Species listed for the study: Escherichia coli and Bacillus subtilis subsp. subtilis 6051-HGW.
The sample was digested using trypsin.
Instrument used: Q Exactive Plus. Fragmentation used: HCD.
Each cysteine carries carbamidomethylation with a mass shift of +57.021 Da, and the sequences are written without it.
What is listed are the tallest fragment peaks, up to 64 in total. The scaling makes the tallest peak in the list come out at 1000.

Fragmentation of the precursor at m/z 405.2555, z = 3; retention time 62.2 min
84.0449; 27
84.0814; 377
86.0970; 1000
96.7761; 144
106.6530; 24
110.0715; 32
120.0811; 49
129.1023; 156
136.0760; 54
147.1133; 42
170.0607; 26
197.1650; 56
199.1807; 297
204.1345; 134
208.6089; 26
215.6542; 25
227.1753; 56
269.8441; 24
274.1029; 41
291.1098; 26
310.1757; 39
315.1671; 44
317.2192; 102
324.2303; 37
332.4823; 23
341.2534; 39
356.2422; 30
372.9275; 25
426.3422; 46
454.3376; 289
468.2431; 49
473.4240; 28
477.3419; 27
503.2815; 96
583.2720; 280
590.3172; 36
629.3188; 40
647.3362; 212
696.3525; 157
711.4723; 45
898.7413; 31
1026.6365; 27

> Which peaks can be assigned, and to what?
y1: 147.1133
y2: 204.1345
y3: 317.2192
y5: 503.2815
y6: 590.3172
y7: 647.3362
b3: 341.2534
b4: 454.3376
b7: 711.4723
b7^2+: 356.2422
y1-18: 129.1023
y7-18: 629.3188
y7-18^2+: 315.1671
b3-17: 324.2303
a4: 426.3422
LL-28 internal: 199.1807
LL internal: 227.1753
SGE internal: 274.1029
imm. E-18: 84.0449
imm. K-17: 84.0814
imm. L/I: 86.0970

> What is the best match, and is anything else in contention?
KVLLLGSGELGK (prob. 0.99)